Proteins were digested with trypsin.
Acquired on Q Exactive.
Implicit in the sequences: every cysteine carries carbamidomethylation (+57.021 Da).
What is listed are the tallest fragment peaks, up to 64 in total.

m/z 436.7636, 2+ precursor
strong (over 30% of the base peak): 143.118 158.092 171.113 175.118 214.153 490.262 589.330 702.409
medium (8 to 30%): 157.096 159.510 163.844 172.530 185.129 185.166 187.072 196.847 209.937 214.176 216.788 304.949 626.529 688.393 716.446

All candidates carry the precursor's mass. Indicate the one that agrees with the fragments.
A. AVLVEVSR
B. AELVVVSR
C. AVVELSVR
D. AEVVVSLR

Choice A (AVLVEVSR). The matched b and y ions number 5 for A, 1 for B, 3 for C and 1 for D.

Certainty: 99%
Identified fragments:
143.118 a2
158.092 y1-NH3
171.113 b2
175.118 y1
490.262 y4
589.330 y5
702.409 y6